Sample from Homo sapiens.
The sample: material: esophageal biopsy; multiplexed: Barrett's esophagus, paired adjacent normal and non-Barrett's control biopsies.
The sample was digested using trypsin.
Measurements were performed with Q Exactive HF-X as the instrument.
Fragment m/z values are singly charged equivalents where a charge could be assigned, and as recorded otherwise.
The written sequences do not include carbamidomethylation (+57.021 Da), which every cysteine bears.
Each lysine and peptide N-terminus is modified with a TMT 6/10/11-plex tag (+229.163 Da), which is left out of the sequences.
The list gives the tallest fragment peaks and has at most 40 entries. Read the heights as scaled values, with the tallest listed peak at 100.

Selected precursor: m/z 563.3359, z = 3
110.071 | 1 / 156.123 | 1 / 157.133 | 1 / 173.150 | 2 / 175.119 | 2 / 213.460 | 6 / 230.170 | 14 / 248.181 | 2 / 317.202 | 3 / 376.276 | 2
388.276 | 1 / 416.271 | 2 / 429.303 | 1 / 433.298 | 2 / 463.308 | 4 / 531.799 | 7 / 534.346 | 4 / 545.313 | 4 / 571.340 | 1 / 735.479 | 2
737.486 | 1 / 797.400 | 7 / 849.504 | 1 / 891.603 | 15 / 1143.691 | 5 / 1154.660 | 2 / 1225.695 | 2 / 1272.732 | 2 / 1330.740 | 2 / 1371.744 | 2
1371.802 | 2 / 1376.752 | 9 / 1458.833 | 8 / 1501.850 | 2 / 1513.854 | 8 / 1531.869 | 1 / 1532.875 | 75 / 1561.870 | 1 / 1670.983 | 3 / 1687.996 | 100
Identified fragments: imm H at 110.071, cleaved tag at 230.170, b1 at 317.202, y1 at 376.276, a2 at 388.276, b2 at 416.271, y2 at 463.308, y3 at 534.346, b3 at 545.313, b5 at 797.400, y4 at 891.603, y6 at 1143.691, b6 at 1154.660, b7 at 1225.695, y7 at 1272.732, y8 at 1371.802, precursor at 1687.996
Match: SVEHDKASK
Match confidence: 99%
Modified residues: only the fixed ones; Precursor error: -0.9 ppm; Cleavages seen: 7 of 8; Protein: 26S proteasome non-ATPase regulatory subunit 5 (PSMD5, Q16401); Protein positions: 445-453; Taxon: Homo sapiens; Precursor neutral mass: 1686.986 Da; Stretches of unproven order: H4-D5